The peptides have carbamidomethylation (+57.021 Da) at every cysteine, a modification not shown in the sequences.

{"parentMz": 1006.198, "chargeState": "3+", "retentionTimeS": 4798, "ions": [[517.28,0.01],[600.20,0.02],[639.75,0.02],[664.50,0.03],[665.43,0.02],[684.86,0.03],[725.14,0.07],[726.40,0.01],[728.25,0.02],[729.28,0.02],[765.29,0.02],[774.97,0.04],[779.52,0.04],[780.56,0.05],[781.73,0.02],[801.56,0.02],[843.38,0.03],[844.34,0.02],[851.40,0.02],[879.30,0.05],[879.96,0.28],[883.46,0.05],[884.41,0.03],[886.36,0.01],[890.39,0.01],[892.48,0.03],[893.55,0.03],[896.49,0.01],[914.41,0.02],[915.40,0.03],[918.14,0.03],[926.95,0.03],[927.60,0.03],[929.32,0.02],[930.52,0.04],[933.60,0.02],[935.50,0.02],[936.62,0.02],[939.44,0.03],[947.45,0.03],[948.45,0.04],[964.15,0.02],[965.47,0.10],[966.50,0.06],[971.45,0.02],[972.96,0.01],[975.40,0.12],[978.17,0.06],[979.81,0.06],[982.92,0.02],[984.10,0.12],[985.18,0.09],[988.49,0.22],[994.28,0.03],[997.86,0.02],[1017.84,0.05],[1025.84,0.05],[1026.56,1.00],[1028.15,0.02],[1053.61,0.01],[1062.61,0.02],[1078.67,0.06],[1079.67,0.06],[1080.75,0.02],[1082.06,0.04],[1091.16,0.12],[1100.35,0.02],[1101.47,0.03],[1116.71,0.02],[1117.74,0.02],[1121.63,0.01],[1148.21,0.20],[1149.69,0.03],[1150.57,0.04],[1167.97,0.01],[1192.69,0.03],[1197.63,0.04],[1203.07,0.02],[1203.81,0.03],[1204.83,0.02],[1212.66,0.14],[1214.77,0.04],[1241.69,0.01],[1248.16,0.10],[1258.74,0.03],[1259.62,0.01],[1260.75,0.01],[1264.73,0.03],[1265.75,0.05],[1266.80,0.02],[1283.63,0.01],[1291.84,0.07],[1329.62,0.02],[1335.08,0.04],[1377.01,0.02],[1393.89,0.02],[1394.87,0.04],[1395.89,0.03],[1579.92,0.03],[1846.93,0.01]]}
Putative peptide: unidentified
Observed mass: 3015.572 Da

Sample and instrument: The biological source of the sample is Mus musculus. The protein sample was treated with trypsin for digestion. These are CID spectra acquired on LTQ Orbitrap Elite. Fragment tolerance: 0.5 m/z.